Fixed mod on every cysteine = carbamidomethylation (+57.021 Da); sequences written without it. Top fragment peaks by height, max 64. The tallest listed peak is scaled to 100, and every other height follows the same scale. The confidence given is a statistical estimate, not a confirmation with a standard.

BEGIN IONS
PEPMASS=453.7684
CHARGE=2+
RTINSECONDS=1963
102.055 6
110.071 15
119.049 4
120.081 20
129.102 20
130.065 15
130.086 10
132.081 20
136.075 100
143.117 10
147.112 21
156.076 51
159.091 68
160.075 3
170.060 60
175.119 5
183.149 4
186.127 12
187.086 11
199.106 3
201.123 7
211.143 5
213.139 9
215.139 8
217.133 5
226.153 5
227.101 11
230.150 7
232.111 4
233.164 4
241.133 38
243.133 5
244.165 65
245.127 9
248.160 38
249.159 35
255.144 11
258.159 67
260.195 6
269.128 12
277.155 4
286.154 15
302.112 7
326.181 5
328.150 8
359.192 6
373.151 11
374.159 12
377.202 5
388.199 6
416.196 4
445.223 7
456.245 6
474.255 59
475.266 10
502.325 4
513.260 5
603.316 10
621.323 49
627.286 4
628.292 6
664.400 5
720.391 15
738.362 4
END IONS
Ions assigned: 147.112: y1 +K; 664.400: y5; 243.133: b2 +LE; 129.102: y1-H2O; 130.086: y1-NH3; 215.139: a2; 102.055: imm(E); 136.075: imm(Y)
Candidate: LELQLYK (55%) or none of these (45%)
Neutral mass: 905.522 Da
Probably mixed in: WVFPETK (2+), giving 248.160: y2; 286.154: b2; 377.202: y3; 474.255: y4; 621.323: y5; 720.391: y6

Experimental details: In terms of species, the sample is from Arabidopsis thaliana. Conditions of this sample: material: anthers; time: flower stage 12-15; genotype: QQS overexpression (35S:QQS-Flag); extract: anti-FLAG immunoprecipitation. The protease used was trypsin. For these measurements the instrument was LTQ and fragmentation was done by HCD.